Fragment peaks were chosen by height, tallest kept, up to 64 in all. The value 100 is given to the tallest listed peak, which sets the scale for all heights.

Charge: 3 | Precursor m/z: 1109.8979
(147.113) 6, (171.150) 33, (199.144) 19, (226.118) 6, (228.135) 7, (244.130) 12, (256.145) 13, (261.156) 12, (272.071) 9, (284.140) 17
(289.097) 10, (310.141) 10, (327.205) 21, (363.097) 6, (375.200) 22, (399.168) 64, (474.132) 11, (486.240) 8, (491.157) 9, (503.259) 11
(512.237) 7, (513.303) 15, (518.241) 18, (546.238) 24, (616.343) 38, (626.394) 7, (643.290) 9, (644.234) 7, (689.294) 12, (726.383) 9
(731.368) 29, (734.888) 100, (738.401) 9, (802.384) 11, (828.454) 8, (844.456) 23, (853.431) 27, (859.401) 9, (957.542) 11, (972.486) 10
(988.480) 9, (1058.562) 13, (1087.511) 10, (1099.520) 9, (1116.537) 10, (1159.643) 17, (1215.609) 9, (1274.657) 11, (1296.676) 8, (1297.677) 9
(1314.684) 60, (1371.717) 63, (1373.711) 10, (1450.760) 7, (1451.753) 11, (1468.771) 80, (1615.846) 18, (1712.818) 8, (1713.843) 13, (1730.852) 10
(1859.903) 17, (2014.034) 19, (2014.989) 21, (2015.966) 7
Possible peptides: {"VVQC[Carbamidomethyl]SDLGLDKVPWDFPPDTTLLDLQNNK": 0.99}
Mods: carbamidomethylation on C4 | Mass error: +6.8 ppm | Intensity explained: 80% | Cleavages seen: 23 of 28 | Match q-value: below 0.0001 | From protein: Decorin (Dcn, P28654) | Position in protein: 59-87 | Organism: Mus musculus | Order not shown by the fragments: C4-D6, P13-W14
Labelled peaks:
- y1, 147.11
- a2, 171.15
- b2, 199.14
- internal VQ, 228.14
- y2-NH3, 244.13
- internal PW-CO, 256.15
- y2, 261.16
- internal PW, 284.14
- internal QC[Carbamidomethyl], 289.10
- internal PPD, 310.14
- b3, 327.21
- internal C[Carbamidomethyl]SD, 363.10
- y3, 375.20
- internal PWD, 399.17
- internal QC[Carbamidomethyl]SD, 491.16
- y4, 503.26
- internal PPDTT, 512.24
- internal PWDF, 546.24
- y5, 616.34
- internal PWDFP, 643.29
- b6, 689.29
- y13-NH3++, 726.38
- y6, 731.37
- y13++, 734.89
- b7, 802.38
- y7, 844.46
- b8, 859.40
- y8, 957.54
- b9, 972.49
- b10, 1087.51
- y10, 1159.64
- b11, 1215.61
- y11, 1274.66
- b12-H2O, 1296.68
- b12-H2O iso1, 1297.68
- b12, 1314.68
- y12, 1371.72
- y13-H2O, 1450.76
- y13-NH3, 1451.75
- y13, 1468.77
- y14, 1615.85
- b15, 1712.82
- y15-NH3, 1713.84
- y15, 1730.85
- b16, 1859.90

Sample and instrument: The specimen is from Mus musculus. Proteins were proteolysed with trypsin. Acquired on Q Exactive with HCD.